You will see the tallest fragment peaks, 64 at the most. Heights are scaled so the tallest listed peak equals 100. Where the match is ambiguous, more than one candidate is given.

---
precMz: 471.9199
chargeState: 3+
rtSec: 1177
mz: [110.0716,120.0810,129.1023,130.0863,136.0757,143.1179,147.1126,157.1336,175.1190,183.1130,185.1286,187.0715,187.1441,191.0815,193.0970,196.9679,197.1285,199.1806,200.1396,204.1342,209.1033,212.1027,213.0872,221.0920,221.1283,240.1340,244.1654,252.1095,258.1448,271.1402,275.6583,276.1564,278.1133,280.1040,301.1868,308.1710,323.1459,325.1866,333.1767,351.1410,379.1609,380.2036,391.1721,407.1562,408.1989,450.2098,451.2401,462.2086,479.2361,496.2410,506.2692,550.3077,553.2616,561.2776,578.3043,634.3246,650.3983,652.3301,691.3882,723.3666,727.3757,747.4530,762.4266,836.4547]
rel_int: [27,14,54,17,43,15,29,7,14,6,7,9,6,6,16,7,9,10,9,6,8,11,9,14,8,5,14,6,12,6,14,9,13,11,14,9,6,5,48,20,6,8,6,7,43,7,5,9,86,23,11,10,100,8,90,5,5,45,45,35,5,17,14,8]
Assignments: 147.1126 = y1 +K, 276.1564 = y2 +E, 333.1767 = y3 +G, 496.2410 = y4 +Y, 553.2616 = y5 +G, 652.3301 = y6 +V, 723.3666 = y7 +A, 836.4547 = y8 +L, 271.1402 = b2 +[Carbamidomethyl]-VN, 408.1989 = b3 +H, 479.2361 = b4 +A, 578.3043 = b5 +V, 691.3882 = b6 +L, 762.4266 = b7 +A, 634.3246 = b12(2+), 130.0863 = y1-NH3, 258.1448 = y2-H2O, 391.1721 = b3-NH3, 462.2086 = b4-NH3, 561.2776 = b5-NH3, 129.1023 = a1, 380.2036 = a3, 451.2401 = a4, 550.3077 = a5, 157.1336 = int LA-CO, 185.1286 = int LA, 187.0715 = int GE, 193.0970 = int GY-CO, 209.1033 = int HA, 221.0920 = int GY, 252.1095 = int NH, 278.1133 = int GYG, 308.1710 = int HAV, 323.1459 = int NHA, 407.1562 = int GYGE, 110.0716 = imm. H, 136.0757 = imm. Y
Match: [Carbamidomethyl]-VNHAVLAVGYGEK, 0.70
Precursor neutral mass: 1412.738 Da

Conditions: Sample: Homo sapiens. Recorded for this sample: material: sputum. Proteins were cut into peptides with trypsin. Instrument: Q Exactive HF.